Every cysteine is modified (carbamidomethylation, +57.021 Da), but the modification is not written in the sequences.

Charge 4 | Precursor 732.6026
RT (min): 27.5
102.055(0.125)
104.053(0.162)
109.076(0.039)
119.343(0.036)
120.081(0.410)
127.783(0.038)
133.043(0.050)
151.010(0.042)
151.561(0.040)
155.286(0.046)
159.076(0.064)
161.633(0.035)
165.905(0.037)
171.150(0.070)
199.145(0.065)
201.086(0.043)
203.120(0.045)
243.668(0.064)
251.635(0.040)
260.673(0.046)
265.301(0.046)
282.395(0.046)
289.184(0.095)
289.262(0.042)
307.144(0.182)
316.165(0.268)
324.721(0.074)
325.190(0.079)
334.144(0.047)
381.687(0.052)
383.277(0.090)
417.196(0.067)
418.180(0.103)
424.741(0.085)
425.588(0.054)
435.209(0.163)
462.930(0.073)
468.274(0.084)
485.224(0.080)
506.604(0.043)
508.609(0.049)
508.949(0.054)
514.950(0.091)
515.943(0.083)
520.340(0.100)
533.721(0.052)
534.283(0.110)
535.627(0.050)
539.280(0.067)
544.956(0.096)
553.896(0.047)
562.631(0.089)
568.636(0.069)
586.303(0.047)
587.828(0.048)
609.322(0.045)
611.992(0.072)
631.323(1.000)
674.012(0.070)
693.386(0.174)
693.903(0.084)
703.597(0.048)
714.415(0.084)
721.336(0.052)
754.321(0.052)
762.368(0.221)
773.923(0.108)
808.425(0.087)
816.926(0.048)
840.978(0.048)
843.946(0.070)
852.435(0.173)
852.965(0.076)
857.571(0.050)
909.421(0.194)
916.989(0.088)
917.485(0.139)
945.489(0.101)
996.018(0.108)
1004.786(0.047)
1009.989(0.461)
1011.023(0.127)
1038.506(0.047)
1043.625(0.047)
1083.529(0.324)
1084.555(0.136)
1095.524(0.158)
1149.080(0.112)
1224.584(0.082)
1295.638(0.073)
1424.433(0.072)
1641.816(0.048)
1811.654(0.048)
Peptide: RLLHGVGDKSPPQCSAEGEFMPVQCK
Confidence: 0.99
Modified residues: only the fixed ones | Chemical formula: C124H199N37O39S3 | Error: -2.6 ppm | Intensity explained: 55% | Backbone bonds with an ion: 13 of 25 | Taxon: Homo sapiens | Observed mass: 2926.381 Da | Order taken from the database: R1-L3, V6-D8, K9-Q13, E17-E19, P22-V23, C25-K26
Ions assigned: 102.055 = imm(E), 104.053 = imm(M), 120.081 = imm(F), 133.043 = imm(C(cam)), 159.076 = SA internal, 201.086 = AE internal, 260.673 = b4^2+, 289.184 = b5^2+, 307.144 = y2, 316.165 = y5^2+, 325.190 = PVQ internal, 334.144 = GEF internal, 381.687 = y6^2+, 383.277 = b3, 417.196 = y3-18, 418.180 = y3-17, 424.741 = b8^2+, 435.209 = y3, 515.943 = b14^3+, 520.340 = b4, 544.956 = b15^3+, 568.636 = b16^3+, 631.323 = y5, 693.386 = b13^2+, 762.368 = y6, 816.926 = b15^2+, 852.435 = b16^2+, 909.421 = y7, 1009.989 = b19^2+, 1083.529 = b20^2+

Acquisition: Species sampled: Homo sapiens. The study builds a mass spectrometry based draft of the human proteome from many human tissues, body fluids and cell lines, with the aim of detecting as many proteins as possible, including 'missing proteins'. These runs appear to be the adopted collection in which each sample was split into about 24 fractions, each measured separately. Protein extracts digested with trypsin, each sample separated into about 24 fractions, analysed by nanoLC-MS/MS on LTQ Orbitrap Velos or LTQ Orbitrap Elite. The digest was prepared with trypsin. Note that fragmentation was by HCD.